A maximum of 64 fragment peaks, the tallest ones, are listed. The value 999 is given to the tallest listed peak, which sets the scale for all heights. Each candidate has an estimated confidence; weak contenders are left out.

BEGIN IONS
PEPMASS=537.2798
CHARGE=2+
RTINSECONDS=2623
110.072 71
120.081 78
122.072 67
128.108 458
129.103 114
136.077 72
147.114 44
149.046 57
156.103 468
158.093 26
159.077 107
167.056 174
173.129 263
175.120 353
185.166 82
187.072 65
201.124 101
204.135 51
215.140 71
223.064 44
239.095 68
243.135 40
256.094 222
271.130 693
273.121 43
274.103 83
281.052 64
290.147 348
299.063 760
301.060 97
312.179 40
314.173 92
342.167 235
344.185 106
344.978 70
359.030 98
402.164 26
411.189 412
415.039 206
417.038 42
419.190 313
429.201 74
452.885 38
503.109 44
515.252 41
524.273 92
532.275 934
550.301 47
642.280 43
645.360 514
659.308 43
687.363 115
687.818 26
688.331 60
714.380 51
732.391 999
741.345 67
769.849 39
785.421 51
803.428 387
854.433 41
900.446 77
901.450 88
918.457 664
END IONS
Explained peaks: a1 = 128.11 | b1 = 156.10 | y1-NH3 = 158.09 | internal AS = 159.08 | internal SI-CO = 173.13 | y1 = 175.12 | internal DA = 187.07 | internal SI = 201.12 | a2 = 243.14 | internal DAS-H2O = 256.09 | b2 = 271.13 | y2-NH3 = 273.12 | internal DAS = 274.10 | y2 = 290.15 | a3 = 314.17 | b3 = 342.17 | y3-NH3 = 402.16 | b4-H2O = 411.19 | y3 = 419.19 | b4 = 429.20 | y4-NH3 = 515.25 | b5-H2O = 524.27 | y4 = 532.28 | y5 = 645.36 | y6-H2O = 714.38 | y6 = 732.39 | y7-H2O = 785.42 | y7 = 803.43 | y8-H2O = 900.45 | y8-H2O iso1 = 901.45 | y8 = 918.46
Putative peptide: (ac)-LDASILEDR
Est. probability: 99%
Lower-ranked matches: nothing close
Precursor mass error: +4.6 ppm | Matched intensity: 73% | Protein: Zinc finger protein ubi-d4 (DPF2, Q92785) | Neutral mass: 1072.545 Da | Stretches of unproven order: none

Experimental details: The sample was obtained from Homo sapiens. Proteolysis was carried out with trypsin. The technique used to fragment the peptides was HCD.